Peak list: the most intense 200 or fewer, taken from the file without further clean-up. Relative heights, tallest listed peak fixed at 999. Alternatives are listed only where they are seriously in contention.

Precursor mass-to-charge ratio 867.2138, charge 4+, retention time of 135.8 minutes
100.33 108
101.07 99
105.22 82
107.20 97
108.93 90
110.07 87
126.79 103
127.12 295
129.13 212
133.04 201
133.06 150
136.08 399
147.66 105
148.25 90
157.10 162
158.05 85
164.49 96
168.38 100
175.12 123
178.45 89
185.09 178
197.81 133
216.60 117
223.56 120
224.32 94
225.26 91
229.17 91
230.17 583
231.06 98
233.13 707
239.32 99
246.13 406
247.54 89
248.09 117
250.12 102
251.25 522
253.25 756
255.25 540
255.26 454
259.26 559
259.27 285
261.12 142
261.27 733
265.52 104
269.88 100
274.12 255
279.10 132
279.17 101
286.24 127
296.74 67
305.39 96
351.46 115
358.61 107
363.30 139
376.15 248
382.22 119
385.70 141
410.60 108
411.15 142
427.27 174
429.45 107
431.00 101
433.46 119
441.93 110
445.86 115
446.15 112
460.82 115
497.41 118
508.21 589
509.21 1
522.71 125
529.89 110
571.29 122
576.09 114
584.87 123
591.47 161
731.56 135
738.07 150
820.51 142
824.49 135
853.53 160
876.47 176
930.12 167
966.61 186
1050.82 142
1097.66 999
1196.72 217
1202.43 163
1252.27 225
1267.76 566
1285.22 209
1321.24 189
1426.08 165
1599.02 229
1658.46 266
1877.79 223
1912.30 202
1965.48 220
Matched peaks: 133.06 y(1) +N, 248.09 y(2) +D, 411.15 y(3) +Y, 508.21 y(4) +P, 853.53 b(3) +(tmt)-K(tmt)HE, 427.27 b(3)²⁺, 966.61 b(4) +I, 1097.66 b(5) +M, 1196.72 b(6) +V, 1267.76 b(7) +A, 231.06 y(2)-NH3, 376.15 internal PYD, 876.47 internal PEK(tmt)EY, 101.07 imm. Q, 110.07 imm. H, 133.04 imm. C(cam), 136.08 imm. Y, 230.17 intact tag, 127.12 reporter ion, 129.13 reporter ion, 509.21 y(4) isotope
Proposed sequence: (tmt)-K(tmt)HEIMVAPEK(tmt)EYTLIC(cam)IQSPYDN
Estimated confidence: high, 90%
Other contenders: none in contention
PTMs: a TMT 6/10/11-plex tag on the N-terminus, a TMT 6/10/11-plex tag on K1, a TMT 6/10/11-plex tag on K10 and carbamidomethylation on C16 | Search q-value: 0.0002 | Source protein: Dynein light chain roadblock (MGAL_10B074721, A0A8B6BRJ9) | Location: 75-97 | Protein's organism: Mytilus galloprovincialis | Precursor neutral mass: 3464.826 Da

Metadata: Source species: Mytilus galloprovincialis. The sample: material: oocytes; multiplexed conditions: seawater control, DMSO 1.5 M, ethylene glycol 1.5 M, each cryoprotectant with flash freezing or monitored slow freezing; fraction: 6. Proteolysis: trypsin. These spectra were measured on LTQ Orbitrap Elite.